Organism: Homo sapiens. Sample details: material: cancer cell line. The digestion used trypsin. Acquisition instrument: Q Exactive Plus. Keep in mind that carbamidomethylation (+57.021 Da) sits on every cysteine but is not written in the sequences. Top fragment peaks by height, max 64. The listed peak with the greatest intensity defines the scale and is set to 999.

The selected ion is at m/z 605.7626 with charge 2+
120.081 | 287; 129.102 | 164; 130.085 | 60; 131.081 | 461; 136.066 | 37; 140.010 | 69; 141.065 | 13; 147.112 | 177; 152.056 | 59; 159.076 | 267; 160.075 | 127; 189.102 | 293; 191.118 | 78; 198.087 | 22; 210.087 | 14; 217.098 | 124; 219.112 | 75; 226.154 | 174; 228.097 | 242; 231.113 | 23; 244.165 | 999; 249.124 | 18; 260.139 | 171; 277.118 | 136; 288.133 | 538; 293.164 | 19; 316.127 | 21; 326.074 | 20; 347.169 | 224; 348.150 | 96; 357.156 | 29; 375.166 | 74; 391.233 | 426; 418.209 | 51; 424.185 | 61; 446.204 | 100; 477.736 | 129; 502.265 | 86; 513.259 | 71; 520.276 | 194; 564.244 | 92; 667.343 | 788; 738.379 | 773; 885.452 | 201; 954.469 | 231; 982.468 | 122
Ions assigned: 120.081 immonium F, 129.102 y1-H2O, 130.085 y1-NH3, 131.081 a2, 141.065 b2-H2O, 147.112 y1, 159.076 b2, 191.118 int. FA-CO, 219.112 int. FA, 226.154 y2-H2O, 228.097 b3-H3PO4, 244.165 y2, 249.124 int. FE-CO, 277.118 int. FE, 326.074 b3, 375.166 b4-H3PO4, 391.233 y3, 424.185 int. FEF, 446.204 b5-H3PO4, 477.736 y8-H3PO4 2+, 502.265 y4-H2O, 513.259 y9-H3PO4 2+, 520.276 y4, 667.343 y5, 738.379 y6, 885.452 y7, 954.469 y8-H3PO4
Peptide: SAS[+79.9663]FAFEFPK
Est. probability: 99%
Next best: nothing close
Calculated monoisotopic mass: 1209.5107 Da; Explained intensity: 75%; Taxon: Homo sapiens; Measured neutral mass: 1209.511 Da; Order not shown by the fragments: S1-A2